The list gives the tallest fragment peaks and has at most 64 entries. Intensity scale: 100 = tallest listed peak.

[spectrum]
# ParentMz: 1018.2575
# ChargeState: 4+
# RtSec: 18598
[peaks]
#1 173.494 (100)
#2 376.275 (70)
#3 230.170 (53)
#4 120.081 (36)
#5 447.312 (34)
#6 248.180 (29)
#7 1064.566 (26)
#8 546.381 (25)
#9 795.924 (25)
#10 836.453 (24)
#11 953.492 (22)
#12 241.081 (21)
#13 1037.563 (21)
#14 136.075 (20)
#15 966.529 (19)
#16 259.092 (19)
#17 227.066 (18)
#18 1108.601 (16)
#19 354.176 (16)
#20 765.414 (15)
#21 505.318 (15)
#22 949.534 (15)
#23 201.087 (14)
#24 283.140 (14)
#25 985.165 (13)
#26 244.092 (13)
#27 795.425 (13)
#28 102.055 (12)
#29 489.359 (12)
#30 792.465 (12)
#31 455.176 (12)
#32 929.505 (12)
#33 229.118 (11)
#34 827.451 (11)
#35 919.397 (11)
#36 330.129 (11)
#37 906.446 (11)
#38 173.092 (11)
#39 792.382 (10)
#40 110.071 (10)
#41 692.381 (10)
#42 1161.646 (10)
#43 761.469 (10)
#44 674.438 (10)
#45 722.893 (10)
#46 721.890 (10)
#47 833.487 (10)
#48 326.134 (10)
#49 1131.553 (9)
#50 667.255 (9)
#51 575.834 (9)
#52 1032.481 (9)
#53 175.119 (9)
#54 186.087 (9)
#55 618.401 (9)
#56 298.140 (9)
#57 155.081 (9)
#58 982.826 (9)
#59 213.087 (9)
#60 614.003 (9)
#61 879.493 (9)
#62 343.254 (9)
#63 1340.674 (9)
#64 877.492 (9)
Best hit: (tmt)-HPDK(tmt)VDLGTYSVSVSDTDGVSSSFVLDEEELER
Probability correct: 0.60
Also possible: -
Matched peaks: [(102.055, "immonium E"), (110.071, "immonium H"), (120.081, "immonium F"), (136.075, "immonium Y"), (175.119, "y1+"), (230.170, "cleaved tag"), (575.834, "b6++"), (827.451, "b11-H2O++"), (836.453, "b11++"), (919.397, "y7+"), (929.505, "b13++"), (1032.481, "y8+"), (1131.553, "y9+")]

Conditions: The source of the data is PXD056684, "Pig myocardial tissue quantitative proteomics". The sample under study is from Sus scrofa domesticus. Conditions of this sample: strain: Large White; material: myocardial tissue. The peptides result from digestion with trypsin. The measurements used Orbitrap Fusion as the mass spectrometer and HCD for fragmentation.